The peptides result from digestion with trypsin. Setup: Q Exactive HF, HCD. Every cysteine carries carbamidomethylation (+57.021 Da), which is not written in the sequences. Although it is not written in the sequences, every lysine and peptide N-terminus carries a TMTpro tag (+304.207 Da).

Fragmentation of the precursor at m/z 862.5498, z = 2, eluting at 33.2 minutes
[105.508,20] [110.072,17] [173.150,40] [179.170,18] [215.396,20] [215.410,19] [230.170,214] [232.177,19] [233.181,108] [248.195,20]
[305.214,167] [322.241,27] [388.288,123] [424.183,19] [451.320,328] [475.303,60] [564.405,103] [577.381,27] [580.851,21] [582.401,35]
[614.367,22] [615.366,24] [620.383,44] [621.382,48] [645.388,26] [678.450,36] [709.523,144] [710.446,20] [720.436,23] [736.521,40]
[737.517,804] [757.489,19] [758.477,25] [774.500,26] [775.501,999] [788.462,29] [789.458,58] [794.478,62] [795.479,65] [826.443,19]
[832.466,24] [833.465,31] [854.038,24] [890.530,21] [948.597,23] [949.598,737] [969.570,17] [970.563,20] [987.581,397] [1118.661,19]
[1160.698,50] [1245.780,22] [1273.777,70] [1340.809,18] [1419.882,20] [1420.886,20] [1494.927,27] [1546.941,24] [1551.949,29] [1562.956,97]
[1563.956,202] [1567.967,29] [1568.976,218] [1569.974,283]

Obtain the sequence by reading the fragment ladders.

The precursor sits at m/z 862.5498 with charge 2+, so the neutral mass is 1723.085 Da.

Start at 19.018 (water plus a proton) and follow the y series from the C-terminus:
y1 451.320: +432.302 = K(+304.21)
y2 564.405: +113.085 = L/I
y3 678.450: +114.045 = N
y4 775.501: +97.051 = P
y5 890.530: +115.029 = D
y6 987.581: +97.051 = P
Going from the last y ion to the whole peptide (MH+): 736.51 = K(+304.21) with the terminal +304.21

b series, N-terminal end first, starting from the mass of a proton (1.007):
b1 737.517: +736.510 = K(+304.21) with the terminal +304.21
b3 949.598: +212.081 = possibly D + P
b5 1160.698: +211.100 = possibly N + P
b6 1273.777: +113.079 = L/I
Subtract the last b ion from the whole peptide (MH+, less water): 432.30 = K(+304.21)

The sequence assigned to this spectrum is KPDPNIK, and its computed mass is 1723.081 Da. The masses do not tell L from I, so that choice is not read from the ladders.

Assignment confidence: secure
Peak annotations: 451.320 (y1), 564.405 (y2), 678.450 (y3), 775.501 (y4), 890.530 (y5), 987.581 (y6), 737.517 (b1), 949.598 (b3), 1160.698 (b5), 580.851 (b5++), 1273.777 (b6), 757.489 (y4-H2O), 758.477 (y4-NH3), 969.570 (y6-H2O), 970.563 (y6-NH3), 709.523 (a1), 1245.780 (a6), 854.038 (precursor-NH3++), 424.183 (internal-PDPN), 305.214 (whole tag)